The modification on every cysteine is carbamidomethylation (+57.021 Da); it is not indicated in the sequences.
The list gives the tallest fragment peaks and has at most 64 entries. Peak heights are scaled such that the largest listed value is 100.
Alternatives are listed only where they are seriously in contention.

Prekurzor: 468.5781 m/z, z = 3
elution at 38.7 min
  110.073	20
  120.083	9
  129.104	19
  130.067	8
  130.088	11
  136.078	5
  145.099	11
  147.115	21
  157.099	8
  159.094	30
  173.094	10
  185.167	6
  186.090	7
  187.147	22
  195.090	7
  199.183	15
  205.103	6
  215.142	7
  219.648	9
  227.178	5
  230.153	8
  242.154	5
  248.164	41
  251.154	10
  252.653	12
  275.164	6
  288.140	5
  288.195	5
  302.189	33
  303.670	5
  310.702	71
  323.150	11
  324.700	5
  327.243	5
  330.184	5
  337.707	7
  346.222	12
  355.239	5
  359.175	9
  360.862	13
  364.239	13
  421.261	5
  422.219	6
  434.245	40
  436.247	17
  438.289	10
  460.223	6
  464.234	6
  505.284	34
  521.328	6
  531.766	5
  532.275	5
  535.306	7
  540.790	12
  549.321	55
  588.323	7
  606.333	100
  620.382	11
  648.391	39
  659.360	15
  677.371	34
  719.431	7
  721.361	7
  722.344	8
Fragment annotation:
y1	147.115
y9^2	531.766
y1-NH3	130.088
a2	185.167
H immonium	110.073
F immonium	120.083
Shortlist:
- IVEHGNVM(+15.99)DVFK, probability 60%
Measured neutral mass: 1402.712 Da

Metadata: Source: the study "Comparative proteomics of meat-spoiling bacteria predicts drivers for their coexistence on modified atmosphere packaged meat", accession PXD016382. Experimental condition: material: bacterial cells; medium: meat simulation medium; time: exponential growth phase. Digestion was done with trypsin. Instrument: Q Exactive HF-X (fragmentation by HCD).